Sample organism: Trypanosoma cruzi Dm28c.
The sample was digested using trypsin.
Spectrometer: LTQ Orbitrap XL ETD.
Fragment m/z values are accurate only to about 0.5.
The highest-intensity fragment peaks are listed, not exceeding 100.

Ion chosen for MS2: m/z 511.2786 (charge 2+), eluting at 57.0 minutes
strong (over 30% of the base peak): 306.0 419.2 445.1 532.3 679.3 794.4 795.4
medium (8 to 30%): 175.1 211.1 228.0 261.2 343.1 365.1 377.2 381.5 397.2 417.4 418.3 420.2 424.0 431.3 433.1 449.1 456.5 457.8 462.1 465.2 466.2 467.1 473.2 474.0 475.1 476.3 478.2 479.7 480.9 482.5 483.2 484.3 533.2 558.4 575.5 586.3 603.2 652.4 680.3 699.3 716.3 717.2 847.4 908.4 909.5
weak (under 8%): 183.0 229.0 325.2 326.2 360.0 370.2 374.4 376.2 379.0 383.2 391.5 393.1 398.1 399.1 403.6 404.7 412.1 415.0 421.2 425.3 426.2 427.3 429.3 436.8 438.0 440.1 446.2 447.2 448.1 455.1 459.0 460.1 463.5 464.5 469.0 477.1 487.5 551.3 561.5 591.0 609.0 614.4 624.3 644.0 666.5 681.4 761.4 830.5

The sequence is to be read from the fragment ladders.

Precursor m/z = 511.2786, charge = 2+, neutral mass = 1020.543 Da.

Series: y; read from: C-terminus; start: water plus a proton (19.018):
y1 175.1: +156.1 = R
y2 306.0: +130.9 = M
y3 419.2: +113.2 = L/I
y4 532.3: +113.1 = L/I
y5 679.3: +147.0 = F
y6 794.4: +115.1 = D
y7 908.4: +114.0 = N
Remaining mass between the last y ion and MH+: 113.1 = L/I

b ladder as read from the N-terminus, with a proton (1.007) as the base:
b2 228.0: +227.0 = possibly A + R, or K/Q + V, or L/I + N (order not shown)
b3 343.1: +115.1 = D
b5 603.2: +260.1 = possibly E + M, or F + L/I, or L/I + M(+15.99), or P + Y (order not shown)
b6 716.3: +113.1 = L/I
b7 847.4: +131.1 = M
From the last b ion up to MH+ less water: 156.1 = R

So the match is LNDFLLMR, and its mass works out to 1020.543 Da. The mass differences alone cannot distinguish L from I.

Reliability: 99%
Annotation:
175.1  y_1
211.1  b_2-NH3
228.0  b_2
306.0  y_2
343.1  b_3
419.2  y_3
420.2  y_3 iso1
473.2  b_4-NH3
474.0  b_4-NH3 iso1
532.3  y_4
533.2  y_4 iso1
586.3  b_5-NH3
603.2  b_5
679.3  y_5
680.3  y_5 iso1
699.3  b_6-NH3
716.3  b_6
794.4  y_6
795.4  y_6 iso1
847.4  b_7
908.4  y_7
909.5  y_7 iso1